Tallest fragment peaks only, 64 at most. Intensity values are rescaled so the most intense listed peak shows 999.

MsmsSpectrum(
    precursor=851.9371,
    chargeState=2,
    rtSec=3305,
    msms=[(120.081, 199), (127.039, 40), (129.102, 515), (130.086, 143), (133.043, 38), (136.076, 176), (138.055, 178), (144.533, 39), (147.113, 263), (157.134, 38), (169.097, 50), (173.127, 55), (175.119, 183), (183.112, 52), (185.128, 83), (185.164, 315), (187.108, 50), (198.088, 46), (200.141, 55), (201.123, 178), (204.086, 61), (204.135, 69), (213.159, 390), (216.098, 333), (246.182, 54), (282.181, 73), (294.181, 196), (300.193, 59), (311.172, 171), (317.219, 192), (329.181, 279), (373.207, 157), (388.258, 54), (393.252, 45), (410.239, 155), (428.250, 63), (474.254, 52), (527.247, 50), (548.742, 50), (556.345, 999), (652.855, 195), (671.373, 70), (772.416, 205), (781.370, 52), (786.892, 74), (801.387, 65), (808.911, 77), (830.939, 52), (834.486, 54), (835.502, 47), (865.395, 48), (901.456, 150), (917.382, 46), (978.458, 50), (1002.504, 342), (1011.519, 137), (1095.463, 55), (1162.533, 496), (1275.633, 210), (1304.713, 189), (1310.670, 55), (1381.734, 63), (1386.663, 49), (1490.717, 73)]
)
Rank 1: VLSQLC[Carbamidomethyl]TETDPAAAVK, 99%
Modifications: carbamidomethylation on C6 | Mass error: -0.6 ppm | Explained intensity: 67% | Bond coverage: 13 of 15 | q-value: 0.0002 | Protein: Hydroxyacyl-coenzyme A dehydrogenase, mitochondrial (DPMN_035721, A0A9D4RN86) | Taxon: Dreissena polymorpha | Residues the ladder does not order: V1-L2, P11-A12
Annotated peaks: 129.102 [y1-H2O]; 130.086 [y1-NH3]; 133.043 [imm C(cam)]; 147.113 [y1]; 169.097 [internal PA]; 173.127 [internal LS-CO]; 183.112 [internal LS-H2O]; 185.164 [a2]; 198.088 [internal SQ-H2O]; 201.123 [internal LS]; 213.159 [b2]; 216.098 [internal SQ]; 246.182 [y2]; 282.181 [b3-H2O]; 300.193 [b3]; 311.172 [internal PAAA]; 317.219 [y3]; 329.181 [internal LSQ]; 388.258 [y4]; 410.239 [b4-H2O]; 428.250 [b4]; 556.345 [y6]; 671.373 [y7]; 772.416 [y8]; 901.456 [y9]; 1002.504 [y10]; 1162.533 [y11]; 1275.633 [y12]; 1386.663 [b13]; 1490.717 [y14]

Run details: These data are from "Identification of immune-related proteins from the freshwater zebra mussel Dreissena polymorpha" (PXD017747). The sample material stems from Dreissena polymorpha. Proteins were digested with trypsin. Spectra were acquired on Q Exactive HF.